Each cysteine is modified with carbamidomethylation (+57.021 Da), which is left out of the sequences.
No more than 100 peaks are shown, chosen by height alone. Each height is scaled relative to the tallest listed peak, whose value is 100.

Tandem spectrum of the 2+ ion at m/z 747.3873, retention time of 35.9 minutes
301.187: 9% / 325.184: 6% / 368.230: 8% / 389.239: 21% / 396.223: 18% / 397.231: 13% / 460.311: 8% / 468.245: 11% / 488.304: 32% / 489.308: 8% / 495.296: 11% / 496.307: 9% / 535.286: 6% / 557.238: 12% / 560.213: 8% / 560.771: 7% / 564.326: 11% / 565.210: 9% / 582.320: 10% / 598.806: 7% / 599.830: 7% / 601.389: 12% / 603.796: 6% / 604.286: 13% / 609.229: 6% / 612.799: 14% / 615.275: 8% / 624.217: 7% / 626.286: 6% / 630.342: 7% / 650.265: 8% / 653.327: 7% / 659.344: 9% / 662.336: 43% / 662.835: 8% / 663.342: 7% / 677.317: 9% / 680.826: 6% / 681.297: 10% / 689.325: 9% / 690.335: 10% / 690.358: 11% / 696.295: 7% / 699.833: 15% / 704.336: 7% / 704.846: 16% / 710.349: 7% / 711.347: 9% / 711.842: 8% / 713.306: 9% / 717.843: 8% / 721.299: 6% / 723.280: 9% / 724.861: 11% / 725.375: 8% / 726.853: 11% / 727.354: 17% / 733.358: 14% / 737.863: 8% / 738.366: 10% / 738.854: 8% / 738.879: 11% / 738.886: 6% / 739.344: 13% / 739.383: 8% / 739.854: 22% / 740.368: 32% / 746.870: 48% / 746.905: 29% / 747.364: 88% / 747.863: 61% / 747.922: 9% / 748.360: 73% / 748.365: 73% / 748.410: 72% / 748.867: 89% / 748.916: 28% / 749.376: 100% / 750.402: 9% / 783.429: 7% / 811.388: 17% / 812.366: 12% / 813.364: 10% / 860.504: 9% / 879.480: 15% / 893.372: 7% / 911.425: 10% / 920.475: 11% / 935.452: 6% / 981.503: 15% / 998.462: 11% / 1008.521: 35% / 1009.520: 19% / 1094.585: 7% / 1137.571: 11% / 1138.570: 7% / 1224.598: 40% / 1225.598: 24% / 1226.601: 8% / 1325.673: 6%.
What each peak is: y3+ (389.24), y4+ (488.30), y5+ (601.39), y7+ (879.48), y8+ (1008.52), y9+ (1137.57), y10+ (1224.60), y10++ (612.80), y11++ (662.34), b8+ (893.37), y9-NH3++ (560.77), y10-H2O++ (603.80), y10-NH3++ (604.29), y11-H2O++ (653.33), b5-H2O+ (468.25), precursor-NH3++ (738.88), int(YLVL) (489.31), y11++ M+1 (662.84), y11++ M+2 (663.34), precursor-NH3++ M+1 (739.38), y8+ M+1 (1009.52), y9+ M+1 (1138.57), y10+ M+1 (1225.60), y10+ M+2 (1226.60)
Putative peptide: GIVSEEDYLVLEK [secure]
Mods: none; Monoisotopic mass: 1492.7661 Da; Bond coverage: 8 of 12; Measured neutral mass: 1492.760 Da; Residues whose order the peaks leave open: G1-I2, D7-Y8, L11-K13

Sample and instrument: Sample: Flavobacterium sp. F52. Sample conditions: material: whole cells; medium: minimal A medium with glucose. Peptides were produced with trypsin as the protease. Instrument | Orbitrap Fusion.